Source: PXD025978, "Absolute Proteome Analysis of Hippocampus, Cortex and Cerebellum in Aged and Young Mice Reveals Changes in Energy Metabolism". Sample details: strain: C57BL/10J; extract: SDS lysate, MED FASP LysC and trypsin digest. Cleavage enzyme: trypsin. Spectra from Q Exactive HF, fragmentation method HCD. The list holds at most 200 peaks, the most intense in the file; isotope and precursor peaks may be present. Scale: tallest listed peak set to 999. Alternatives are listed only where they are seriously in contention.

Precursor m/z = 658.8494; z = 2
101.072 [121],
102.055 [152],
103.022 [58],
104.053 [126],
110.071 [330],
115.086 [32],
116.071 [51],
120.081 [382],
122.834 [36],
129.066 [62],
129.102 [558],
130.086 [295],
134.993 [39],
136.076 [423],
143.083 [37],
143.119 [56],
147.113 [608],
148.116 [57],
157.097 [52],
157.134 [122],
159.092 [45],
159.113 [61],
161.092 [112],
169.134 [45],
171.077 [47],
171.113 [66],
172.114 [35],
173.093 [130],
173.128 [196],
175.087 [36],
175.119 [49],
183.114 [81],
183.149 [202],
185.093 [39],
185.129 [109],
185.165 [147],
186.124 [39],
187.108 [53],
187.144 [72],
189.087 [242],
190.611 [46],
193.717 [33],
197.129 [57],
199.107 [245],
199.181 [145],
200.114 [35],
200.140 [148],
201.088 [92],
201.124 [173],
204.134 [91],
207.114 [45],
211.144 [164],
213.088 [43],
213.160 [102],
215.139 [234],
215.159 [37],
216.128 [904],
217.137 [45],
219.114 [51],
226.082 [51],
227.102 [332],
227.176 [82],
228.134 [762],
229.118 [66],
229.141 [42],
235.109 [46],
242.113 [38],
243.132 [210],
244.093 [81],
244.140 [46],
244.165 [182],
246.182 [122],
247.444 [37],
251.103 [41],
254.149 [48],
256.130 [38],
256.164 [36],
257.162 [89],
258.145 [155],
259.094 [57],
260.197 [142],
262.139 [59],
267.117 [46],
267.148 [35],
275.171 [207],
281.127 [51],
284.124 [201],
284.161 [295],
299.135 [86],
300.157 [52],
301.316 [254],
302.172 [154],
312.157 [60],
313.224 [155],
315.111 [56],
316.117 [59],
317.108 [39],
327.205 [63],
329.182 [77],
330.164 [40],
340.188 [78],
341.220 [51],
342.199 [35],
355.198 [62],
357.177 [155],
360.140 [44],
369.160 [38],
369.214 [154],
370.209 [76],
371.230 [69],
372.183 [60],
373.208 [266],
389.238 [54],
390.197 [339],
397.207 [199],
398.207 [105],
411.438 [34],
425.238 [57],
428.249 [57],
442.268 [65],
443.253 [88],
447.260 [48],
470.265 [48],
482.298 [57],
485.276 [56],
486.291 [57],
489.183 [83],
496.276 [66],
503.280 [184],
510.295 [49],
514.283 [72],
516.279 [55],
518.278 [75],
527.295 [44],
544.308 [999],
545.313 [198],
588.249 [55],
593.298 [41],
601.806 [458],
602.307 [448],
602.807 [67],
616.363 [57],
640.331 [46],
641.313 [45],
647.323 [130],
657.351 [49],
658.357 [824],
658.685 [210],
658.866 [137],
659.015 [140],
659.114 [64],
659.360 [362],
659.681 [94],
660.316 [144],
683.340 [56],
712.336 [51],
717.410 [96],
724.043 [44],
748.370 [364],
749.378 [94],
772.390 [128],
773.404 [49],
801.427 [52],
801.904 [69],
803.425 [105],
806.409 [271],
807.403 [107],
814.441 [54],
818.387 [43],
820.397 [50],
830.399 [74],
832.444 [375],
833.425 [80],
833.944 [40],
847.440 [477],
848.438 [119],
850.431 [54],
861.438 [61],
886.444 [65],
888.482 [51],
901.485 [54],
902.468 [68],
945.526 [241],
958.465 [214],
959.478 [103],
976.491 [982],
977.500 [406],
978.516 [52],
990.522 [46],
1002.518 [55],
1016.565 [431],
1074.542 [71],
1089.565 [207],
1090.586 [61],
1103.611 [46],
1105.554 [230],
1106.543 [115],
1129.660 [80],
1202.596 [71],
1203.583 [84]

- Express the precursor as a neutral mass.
  Using (m/z − 1.00728) × 2, the mass is 1315.684 Da.

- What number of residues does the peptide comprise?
  A total of 12 residues.

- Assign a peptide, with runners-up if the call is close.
  GGLIEVTEEELK (0.99)

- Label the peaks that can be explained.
  976.491 (y8) | 228.134 (b3) | 147.113 (y1) | 129.102 (y1-H2O) | 847.440 (y7) | 977.500 (y8 iso1) | 748.370 (y6) | 130.086 (y1-NH3) | 958.465 (y8-H2O) | 1089.565 (y9) | 313.224 (a4) | 102.055 (imm(E)) | 200.140 (a3) | 260.197 (y2) | 647.323 (y5) | 848.438 (y7 iso1) | 749.378 (y6 iso1) | 489.183 (internal TEEE) | 518.278 (y4) | 371.230 (y3-H2O) | 442.268 (a5) | 312.157 (internal EVT-H2O) | 148.116 (y1 iso1) | 389.238 (y3) | 341.220 (b4) | 470.265 (b5) | 360.140 (internal TEE) | 330.164 (internal EVT) | 342.199 (internal IEV)

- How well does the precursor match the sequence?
  The calculated m/z comes out at 658.8508, for an error of -2.2 ppm.

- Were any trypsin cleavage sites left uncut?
  No site was missed.